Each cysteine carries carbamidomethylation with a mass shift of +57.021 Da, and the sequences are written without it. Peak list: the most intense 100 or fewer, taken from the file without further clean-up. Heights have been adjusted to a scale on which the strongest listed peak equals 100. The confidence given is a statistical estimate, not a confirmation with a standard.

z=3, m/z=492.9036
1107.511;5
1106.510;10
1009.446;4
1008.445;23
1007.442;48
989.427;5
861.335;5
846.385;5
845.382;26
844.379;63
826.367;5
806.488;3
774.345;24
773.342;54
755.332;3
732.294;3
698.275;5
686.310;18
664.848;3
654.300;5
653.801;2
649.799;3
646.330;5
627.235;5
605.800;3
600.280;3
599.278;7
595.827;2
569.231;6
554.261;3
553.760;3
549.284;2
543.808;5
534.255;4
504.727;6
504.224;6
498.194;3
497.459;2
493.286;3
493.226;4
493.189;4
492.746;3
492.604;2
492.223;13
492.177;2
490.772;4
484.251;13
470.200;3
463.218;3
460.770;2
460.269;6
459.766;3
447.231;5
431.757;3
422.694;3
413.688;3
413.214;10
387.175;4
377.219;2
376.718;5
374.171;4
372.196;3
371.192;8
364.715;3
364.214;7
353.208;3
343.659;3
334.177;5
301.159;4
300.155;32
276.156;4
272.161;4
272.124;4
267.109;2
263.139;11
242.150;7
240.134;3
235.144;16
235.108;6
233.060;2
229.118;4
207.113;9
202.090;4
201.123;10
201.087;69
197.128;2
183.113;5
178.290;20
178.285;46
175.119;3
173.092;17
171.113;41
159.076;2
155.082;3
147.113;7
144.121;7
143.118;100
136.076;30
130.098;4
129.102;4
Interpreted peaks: 147.113: y1+ +K, 276.156: y2+ +E, 413.214: y3+ +H, 207.113: y3++, 484.251: y4+ +A, 599.278: y5+ +D, 686.310: y6+ +S, 343.659: y6++, 773.342: y7+ +S, 387.175: y7++, 844.379: y8+ +A, 422.694: y8++, 1007.442: y9+ +Y, 504.224: y9++, 1106.510: y10+ +V, 553.760: y10++, 653.801: y12++ +AE, 171.113: b2+ +AV, 242.150: b3+ +A, 371.192: b4+ +E, 129.102: y1-H2O+, 755.332: y7-H2O+, 826.367: y8-H2O+, 413.688: y8-H2O++, 989.427: y9-H2O+, 143.118: a2+, 159.076: AS internal, 173.092: AE-CO internal, 201.087: AE internal, 201.123: EV-CO internal, 229.118: EV internal, 235.108: YA internal, 235.144: VY-CO internal, 263.139: VY internal, 267.109: HE internal, 300.155: VAE internal, 334.177: VYA internal, 463.218: AEVY internal, 136.076: Imm-Y, 144.121: a2+ isotope, 202.090: AE internal isotope, 301.159: VAE internal isotope, 372.196: b4+ isotope, 504.727: y9++ isotope, 554.261: y10++ isotope, 600.280: y5+ isotope, 774.345: y7+ isotope, 845.382: y8+ isotope, 846.385: y8+ 2nd isotope, 1008.445: y9+ isotope, 1009.446: y9+ 2nd isotope, 1107.511: y10+ isotope
Sequence: AVAEVYASSDAHEK
ID confidence: 99%
Competing matches: none found
Modified residues: none
Chemical formula: C63H97N17O24
Calculated mass: 1475.6892 Da
Mass error: -0.2 ppm
Share of listed intensity explained: 76%
Protein match: Catalase-peroxidase 1 (katG1, Q7A978)
Position in protein: 692-705
Residues whose order the peaks leave open: A1-V2

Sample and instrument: The sample is from Escherichia coli. Conditions of this sample: run type: fraction series; strain: K12; material: affinity pull-down eluate from cell lysate; genotype: SPA-tagged rpoB; treatment: anti-FLAG pull-down, bait RpoB; extract: sulfo-SDA crosslinked tryptic peptides, peptide size exclusion fraction; fraction: SEC fraction 11. Digestion protease: trypsin. The mass spectrometer used for acquisition was Orbitrap Fusion Lumos.